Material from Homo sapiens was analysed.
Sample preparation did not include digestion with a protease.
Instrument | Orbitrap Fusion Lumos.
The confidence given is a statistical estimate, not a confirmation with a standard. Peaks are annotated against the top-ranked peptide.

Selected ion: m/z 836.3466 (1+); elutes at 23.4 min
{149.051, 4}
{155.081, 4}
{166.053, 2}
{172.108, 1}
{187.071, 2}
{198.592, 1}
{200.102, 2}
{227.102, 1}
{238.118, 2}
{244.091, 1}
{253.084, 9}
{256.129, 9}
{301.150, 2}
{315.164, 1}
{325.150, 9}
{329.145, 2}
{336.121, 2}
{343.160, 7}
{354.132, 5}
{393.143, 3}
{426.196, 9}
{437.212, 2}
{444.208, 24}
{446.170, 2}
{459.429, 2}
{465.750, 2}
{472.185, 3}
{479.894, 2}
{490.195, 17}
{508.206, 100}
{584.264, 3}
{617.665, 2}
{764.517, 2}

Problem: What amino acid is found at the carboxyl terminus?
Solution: Methionine [M].

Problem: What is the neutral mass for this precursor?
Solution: Mass (neutral) 835.339 Da, computed as (m/z − 1.00728) × 1.

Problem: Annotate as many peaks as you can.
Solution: 166.053 = y1 +M(ox), 253.084 = y2 +S, 354.132 = y3 +T, 508.206 = y5 +PG, 200.102 = b3 +AAG, 329.145 = b4 +E, 426.196 = b5 +P, 584.264 = b7 +GT, 336.121 = y3-H2O, 393.143 = y4-H2O, 444.208 = y5-CH4SO, 490.195 = y5-H2O, 172.108 = a3, 301.150 = a4, 155.081 = int. PG, 187.071 = int. GE, 227.102 = int. EP, 238.118 = int. PGT-H2O, 256.129 = int. PGT, 343.160 = int. PGTS

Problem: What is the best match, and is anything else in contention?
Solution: AAGEPGTSM(ox)
ID confidence: very high

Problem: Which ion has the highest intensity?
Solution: The peak at m/z 508.206 belongs to y5, i.e. the last 5 residues (PGTSM), charge 1+.